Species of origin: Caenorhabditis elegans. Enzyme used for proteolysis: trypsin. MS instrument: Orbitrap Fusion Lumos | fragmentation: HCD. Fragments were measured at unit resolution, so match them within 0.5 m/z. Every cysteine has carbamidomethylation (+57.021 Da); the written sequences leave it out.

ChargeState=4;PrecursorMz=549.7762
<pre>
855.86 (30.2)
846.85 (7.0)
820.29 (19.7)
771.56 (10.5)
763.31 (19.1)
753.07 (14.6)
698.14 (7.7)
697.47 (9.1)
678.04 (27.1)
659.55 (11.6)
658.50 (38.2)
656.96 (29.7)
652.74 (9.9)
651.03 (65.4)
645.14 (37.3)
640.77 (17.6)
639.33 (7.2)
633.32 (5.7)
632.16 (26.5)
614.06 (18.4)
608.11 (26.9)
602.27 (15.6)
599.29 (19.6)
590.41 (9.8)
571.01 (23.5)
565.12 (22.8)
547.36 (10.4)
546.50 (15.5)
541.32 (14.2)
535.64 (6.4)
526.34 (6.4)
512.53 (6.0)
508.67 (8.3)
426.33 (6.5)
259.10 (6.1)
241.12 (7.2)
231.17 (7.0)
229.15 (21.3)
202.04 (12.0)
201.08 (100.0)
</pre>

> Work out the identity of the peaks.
[(658.50, "y6"), (771.56, "y7"), (697.47, "y12++"), (763.31, "y13++"), (820.29, "y14++"), (855.86, "y15++"), (571.01, "y15+++"), (614.06, "y16+++"), (656.96, "y17+++"), (229.15, "b2"), (526.34, "y4-H2O"), (201.08, "a2"), (659.55, "y6 M+1")]

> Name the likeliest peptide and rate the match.
DLEEANMNHENQLGGLRKK
ID confidence: 0.99

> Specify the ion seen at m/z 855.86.
m/z 855.86: y15++, the last 15 residues (ANMNHENQLGGLRKK), charge 2+.

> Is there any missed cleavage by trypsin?
Cleavage was missed after R17 and K18, for a total of 2.

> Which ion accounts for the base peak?
For m/z 201.08, the assignment is a2: the first 2 residues (DL), charge 1+, minus CO.

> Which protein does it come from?
Myosin-4 (unc-54, P02566), residues 1186 to 1204.